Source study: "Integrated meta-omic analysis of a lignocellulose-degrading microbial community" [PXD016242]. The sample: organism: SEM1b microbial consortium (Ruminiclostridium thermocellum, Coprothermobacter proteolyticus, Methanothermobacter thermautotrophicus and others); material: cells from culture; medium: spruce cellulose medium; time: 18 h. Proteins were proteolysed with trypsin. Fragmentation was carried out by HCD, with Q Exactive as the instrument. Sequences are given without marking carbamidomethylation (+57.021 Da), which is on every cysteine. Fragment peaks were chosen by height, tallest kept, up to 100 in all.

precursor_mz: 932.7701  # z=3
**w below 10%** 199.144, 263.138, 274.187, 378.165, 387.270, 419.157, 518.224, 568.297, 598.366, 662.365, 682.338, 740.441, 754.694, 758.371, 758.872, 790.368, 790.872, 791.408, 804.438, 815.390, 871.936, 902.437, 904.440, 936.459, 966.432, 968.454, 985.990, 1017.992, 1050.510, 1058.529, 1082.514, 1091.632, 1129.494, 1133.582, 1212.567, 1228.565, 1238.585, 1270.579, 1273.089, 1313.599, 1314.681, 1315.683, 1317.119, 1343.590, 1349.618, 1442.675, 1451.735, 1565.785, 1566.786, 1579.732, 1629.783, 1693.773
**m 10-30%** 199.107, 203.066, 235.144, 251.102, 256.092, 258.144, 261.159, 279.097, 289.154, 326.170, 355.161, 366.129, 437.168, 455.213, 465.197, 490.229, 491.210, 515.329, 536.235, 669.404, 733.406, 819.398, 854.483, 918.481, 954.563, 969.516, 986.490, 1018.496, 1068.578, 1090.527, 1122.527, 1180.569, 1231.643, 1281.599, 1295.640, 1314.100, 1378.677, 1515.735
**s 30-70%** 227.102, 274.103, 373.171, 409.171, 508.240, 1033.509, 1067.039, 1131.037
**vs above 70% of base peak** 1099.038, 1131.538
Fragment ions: {"274.187": "y2 +VR", "387.270": "y3 +L", "515.329": "y4 +Q", "662.365": "y5 +M[Oxidation]", "733.406": "y6 +A", "804.438": "y7 +A", "918.481": "y8 +N", "1033.509": "y9 +D", "1295.640": "y11 +YV", "1442.675": "y12 +M[Oxidation]", "1579.732": "y13 +H", "790.368": "y13^2", "1693.773": "y14 +N", "968.454": "y16^2 +EL", "1017.992": "y17^2 +V", "1082.514": "y18^2 +E", "1131.037": "y19^2 +P", "1212.567": "y20^2 +Y", "1313.599": "y22^2 +SD", "258.144": "b3 +VAS", "373.171": "b4 +D", "536.235": "b5 +Y", "598.366": "y5-CH4SO", "669.404": "y6-CH4SO", "740.441": "y7-CH4SO", "854.483": "y8-CH4SO", "969.516": "y9-CH4SO", "1068.578": "y10-CH4SO", "1231.643": "y11-CH4SO", "1378.677": "y12-CH4SO", "1515.735": "y13-CH4SO", "758.371": "y13-CH4SO^2", "1629.783": "y14-CH4SO", "936.459": "y16-CH4SO^2", "985.990": "y17-CH4SO^2", "1050.510": "y18-CH4SO^2", "1099.038": "y19-CH4SO^2", "1122.527": "y19-NH3^2", "1180.569": "y20-CH4SO^2", "1281.599": "y22-CH4SO^2", "355.161": "b4-H2O", "518.224": "b5-H2O", "508.240": "a5", "256.092": "int(ASD-H2O)", "274.103": "int(ASD)", "326.170": "int(PEV)", "366.129": "int(SDY)", "378.165": "int(YVD)", "437.168": "int(ASDY)", "455.213": "int(PEVE)", "568.297": "int(PEVEL)", "682.338": "int(PEVELN)", "758.872": "y13-CH4SO^2 isotope", "790.872": "y13^2 isotope", "986.490": "y17-CH4SO^2 isotope", "1018.496": "y17^2 isotope", "1131.538": "y19^2 isotope", "1314.100": "y22^2 isotope"}
ID: VASDYPEVELNHM[Oxidation]YVDNAAM[Oxidation]QLVR
Conf.: 99%
Lower-ranked matches: n/a
Molecular formula: C120H186N32O41S2
Calculated mass: 2795.2895 Da
Cleavages seen: 19 of 23
Protein's organism: Acetivibrio thermocellus
Observed mass: 2795.288 Da